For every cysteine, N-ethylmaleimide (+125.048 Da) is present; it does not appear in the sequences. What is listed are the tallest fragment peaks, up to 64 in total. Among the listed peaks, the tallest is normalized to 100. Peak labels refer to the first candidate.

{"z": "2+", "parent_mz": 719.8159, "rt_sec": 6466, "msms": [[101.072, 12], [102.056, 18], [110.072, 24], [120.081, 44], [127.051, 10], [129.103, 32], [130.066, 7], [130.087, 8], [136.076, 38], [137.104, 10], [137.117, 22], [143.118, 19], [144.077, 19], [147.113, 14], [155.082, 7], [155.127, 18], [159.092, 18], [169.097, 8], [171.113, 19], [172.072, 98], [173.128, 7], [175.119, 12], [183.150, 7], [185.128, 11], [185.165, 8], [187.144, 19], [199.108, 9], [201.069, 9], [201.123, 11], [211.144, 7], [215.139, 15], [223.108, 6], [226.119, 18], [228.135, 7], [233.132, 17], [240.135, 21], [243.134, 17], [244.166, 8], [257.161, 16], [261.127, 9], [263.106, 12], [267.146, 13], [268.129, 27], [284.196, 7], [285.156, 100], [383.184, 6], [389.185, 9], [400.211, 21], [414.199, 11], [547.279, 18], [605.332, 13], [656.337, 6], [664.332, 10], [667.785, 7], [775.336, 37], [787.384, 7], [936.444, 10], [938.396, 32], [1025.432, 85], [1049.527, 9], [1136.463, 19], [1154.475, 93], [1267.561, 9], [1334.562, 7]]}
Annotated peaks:
ion	m/z
b3	285.16
b2	172.07
y8	1154.48
y7	1025.43
imm(F)	120.08
imm(Y)	136.08
y5	775.34
y6	938.40
b3-NH3	268.13
y1-H2O	137.12
y3	400.21
int. GL	171.11
a2	144.08
int. GL-CO	143.12
y8-H2O	1136.46
y1	155.13
y4	547.28
imm(E)	102.06
int. LE	243.13
a3	257.16
int. LE-CO	215.14
b3-H2O	267.15
b4	414.20
y9	1267.56
y3-NH3	383.18
Top hit: NGLESYCFNMK(+8.01)
How sure: 99%
Precursor mass error: +1.7 ppm
Backbone bonds with an ion: 8 of 10
Protein match: Heat shock 70 kDa protein cognate 4 (Hsc70-4, P11147)
Residues: 540-550
Measured neutral mass: 1437.617 Da

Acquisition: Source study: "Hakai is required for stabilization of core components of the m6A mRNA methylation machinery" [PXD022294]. The sample analysed here came from Drosophila melanogaster. Conditions of this sample: strain: S2R+; material: cells; silac mix: Hakai knockdown (heavy) vs lacZ control knockdown (light), forward. The digesting enzyme was trypsin. Fragmentation was carried out by HCD, with Q Exactive Plus as the instrument.